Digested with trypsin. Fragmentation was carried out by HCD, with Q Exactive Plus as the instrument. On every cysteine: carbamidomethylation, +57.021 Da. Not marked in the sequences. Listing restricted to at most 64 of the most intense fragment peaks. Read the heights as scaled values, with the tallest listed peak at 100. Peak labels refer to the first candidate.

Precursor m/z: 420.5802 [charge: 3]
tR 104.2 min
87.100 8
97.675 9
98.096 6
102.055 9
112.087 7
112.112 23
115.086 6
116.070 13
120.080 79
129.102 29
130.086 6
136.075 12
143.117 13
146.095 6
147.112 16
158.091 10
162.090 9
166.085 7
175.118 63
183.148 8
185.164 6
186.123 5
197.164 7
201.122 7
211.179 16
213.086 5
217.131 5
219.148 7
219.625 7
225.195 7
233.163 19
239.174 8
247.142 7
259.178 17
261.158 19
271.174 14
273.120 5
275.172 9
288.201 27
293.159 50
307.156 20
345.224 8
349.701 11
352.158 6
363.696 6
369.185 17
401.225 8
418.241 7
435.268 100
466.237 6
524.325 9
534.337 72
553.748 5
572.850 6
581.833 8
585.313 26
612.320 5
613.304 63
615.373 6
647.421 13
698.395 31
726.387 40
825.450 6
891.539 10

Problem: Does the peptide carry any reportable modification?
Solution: No, nothing to report.

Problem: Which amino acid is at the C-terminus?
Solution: It is arginine (R).

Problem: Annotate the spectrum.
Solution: y1 175.118; y2 288.201; y3 435.268; y4 534.337; y5 647.421; b5 613.304; b6 726.387; b7 825.450; y1-NH3 158.091; y2-NH3 271.174; y3-NH3 418.241; a1 102.055; internal VF-CO 219.148; internal FL-CO 233.163; internal VF 247.142; internal FL 261.158; Imm-R-NH3 112.087; Imm-F 120.080

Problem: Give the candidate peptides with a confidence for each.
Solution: ECLPLIVFLR
P(correct): 90%

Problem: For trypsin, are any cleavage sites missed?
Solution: None were missed.

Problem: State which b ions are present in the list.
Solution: b5, b6 and b7.